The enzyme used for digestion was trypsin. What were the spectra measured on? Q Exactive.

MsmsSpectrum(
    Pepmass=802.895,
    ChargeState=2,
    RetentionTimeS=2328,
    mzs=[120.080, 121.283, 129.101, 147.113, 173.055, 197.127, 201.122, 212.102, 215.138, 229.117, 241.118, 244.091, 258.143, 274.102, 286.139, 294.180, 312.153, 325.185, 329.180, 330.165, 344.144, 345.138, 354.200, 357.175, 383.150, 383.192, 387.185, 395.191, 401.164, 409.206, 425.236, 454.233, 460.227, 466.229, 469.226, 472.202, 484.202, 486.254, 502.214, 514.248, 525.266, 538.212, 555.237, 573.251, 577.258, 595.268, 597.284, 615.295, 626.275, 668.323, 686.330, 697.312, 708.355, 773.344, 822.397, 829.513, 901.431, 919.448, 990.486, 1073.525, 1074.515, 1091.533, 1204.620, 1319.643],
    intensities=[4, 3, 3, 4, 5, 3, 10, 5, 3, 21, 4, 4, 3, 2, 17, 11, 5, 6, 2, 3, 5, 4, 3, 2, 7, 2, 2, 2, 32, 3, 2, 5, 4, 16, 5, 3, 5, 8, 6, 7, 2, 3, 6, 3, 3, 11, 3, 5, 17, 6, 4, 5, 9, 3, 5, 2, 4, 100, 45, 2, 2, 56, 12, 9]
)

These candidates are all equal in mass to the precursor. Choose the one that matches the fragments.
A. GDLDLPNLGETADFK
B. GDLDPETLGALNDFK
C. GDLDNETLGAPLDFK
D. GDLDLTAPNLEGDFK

Result: D, GDLDLTAPNLEGDFK.

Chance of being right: 99%
Matched peaks: y8 at 919.45 | y10 at 1091.53 | y9 at 990.49 | b4 at 401.16 | DL internal at 229.12 | PNLEGD internal at 626.28 | b3 at 286.14 | y4 at 466.23 | y11 at 1204.62 | y5 at 595.27 | y2 at 294.18 | DL-CO internal at 201.12 | y6 at 708.36 | y12 at 1319.64 | a5 at 486.25 | b5 at 514.25 | b4-H2O at 383.15 | b7-H2O at 668.32 | PNL internal at 325.19 | b6 at 615.30 | PN internal at 212.10 | y7 at 822.40 | DLT-H2O internal at 312.15 | b2 at 173.06 | DLD internal at 344.14 | y8-H2O at 901.43 | imm F at 120.08 | b7 at 686.33 | y1 at 147.11 | y8^2 at 460.23 | LT internal at 215.14 | y3 at 409.21 | y5-H2O at 577.26 | b6-H2O at 597.28 | a3 at 258.14 | y1-H2O at 129.10 | DLT internal at 330.17 | LT-H2O internal at 197.13 | y10-NH3 at 1074.52 | y10-H2O at 1073.53 | NLE internal at 357.18